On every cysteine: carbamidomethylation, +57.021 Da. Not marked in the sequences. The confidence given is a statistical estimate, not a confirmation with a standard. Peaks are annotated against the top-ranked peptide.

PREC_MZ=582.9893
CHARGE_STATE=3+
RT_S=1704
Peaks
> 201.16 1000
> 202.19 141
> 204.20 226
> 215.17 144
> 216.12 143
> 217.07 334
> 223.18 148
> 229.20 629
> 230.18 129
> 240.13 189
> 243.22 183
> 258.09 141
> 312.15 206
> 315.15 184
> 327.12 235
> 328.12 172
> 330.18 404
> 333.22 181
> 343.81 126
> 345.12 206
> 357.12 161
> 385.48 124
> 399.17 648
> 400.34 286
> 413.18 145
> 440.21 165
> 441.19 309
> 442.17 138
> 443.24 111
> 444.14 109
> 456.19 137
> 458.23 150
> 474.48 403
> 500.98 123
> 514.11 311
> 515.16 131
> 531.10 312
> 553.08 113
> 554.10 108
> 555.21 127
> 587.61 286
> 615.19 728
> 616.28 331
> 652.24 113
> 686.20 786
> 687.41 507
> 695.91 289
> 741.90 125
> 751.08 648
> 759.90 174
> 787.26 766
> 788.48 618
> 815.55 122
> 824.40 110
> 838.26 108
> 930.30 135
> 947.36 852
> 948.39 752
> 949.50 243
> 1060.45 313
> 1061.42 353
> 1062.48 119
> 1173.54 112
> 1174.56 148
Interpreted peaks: [(474.48, "y8++ or b7++"), (531.10, "b8++"), (555.21, "y5-H2O"), (587.61, "b9++"), (741.90, "y12++"), (787.26, "b13++"), (947.36, "y8 or b7"), (1060.45, "b8"), (1174.56, "b9")]
Peptide matches:
* HKSQRYFINSPTIR (35%)
Neutral mass: 1745.946 Da

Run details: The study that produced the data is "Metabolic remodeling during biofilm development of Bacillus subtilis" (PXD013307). Sample species: Bacillus subtilis subsp. subtilis NCIB 3610 = ATCC 6051 = DSM 10. Sample conditions: strain: NCIB 3610; material: pellicle biofilm cells; time: 28 h. Digestion enzyme: trypsin. Fragmentation used: HCD. Fragments were measured at unit resolution, so match them within 0.5 m/z.